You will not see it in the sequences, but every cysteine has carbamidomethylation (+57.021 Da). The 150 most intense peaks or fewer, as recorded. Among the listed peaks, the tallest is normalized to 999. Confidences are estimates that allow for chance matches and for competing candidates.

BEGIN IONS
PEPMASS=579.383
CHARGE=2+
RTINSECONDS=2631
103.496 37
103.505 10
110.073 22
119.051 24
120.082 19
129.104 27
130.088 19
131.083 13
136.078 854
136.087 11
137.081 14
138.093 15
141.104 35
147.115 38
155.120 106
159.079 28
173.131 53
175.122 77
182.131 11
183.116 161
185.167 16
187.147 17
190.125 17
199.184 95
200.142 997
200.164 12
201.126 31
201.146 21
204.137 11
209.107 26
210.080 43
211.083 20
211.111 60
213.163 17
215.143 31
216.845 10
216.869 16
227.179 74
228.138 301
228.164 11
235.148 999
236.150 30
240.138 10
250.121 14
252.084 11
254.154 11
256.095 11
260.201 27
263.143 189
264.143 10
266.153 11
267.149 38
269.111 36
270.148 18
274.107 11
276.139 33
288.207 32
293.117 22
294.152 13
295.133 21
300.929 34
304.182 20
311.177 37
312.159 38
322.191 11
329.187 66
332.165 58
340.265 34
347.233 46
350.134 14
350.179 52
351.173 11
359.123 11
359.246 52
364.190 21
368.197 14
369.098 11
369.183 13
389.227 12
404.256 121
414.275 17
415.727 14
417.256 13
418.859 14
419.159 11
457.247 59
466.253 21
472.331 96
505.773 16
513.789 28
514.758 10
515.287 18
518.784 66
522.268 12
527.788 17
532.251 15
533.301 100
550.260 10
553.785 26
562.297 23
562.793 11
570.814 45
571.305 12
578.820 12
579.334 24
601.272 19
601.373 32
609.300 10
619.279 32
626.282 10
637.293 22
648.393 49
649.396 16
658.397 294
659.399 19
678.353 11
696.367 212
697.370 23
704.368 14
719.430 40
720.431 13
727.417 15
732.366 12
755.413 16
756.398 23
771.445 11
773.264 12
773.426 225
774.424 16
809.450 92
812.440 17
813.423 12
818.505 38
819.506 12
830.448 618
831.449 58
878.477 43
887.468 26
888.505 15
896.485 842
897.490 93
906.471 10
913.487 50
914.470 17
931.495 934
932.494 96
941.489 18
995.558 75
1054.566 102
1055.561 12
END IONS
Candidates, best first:
1) LILVAPHGPLK (prob. 90%)
Mods: none
Molecular formula: C56H96N14O12
Monoisotopic mass: 1156.7332 Da
Backbone bonds with an ion: 7 of 10
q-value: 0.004
Protein: Glycosyl transferase family 1 domain-containing protein (CNY62_04685, A0A1D2LXV5)
Protein positions: 754-764
Species: Brochothrix thermosphacta
Assigned peaks: 147.12 y1; 260.20 y2; 414.28 y4; 648.39 y6; 719.43 y7; 818.51 y8; 227.18 b2; 340.27 b3; 129.10 y1-H2O; 130.09 y1-NH3; 199.18 a2; 110.07 imm. H; 649.40 y6 isotope; 720.43 y7 isotope; 819.51 y8 isotope
Further peaks fit a co-eluting peptide: YVSLYEGSLK, charge 2, m/z 579.82; its peaks: 263.14 b2; 347.23 y3; 350.18 b3; 404.26 y4; 533.30 y5; 696.37 y6; 809.45 y7; 896.49 y8; 995.56 y9

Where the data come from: The protein sample was treated with trypsin for digestion. The instrument in this experiment was Q Exactive HF-X; ions were fragmented by HCD.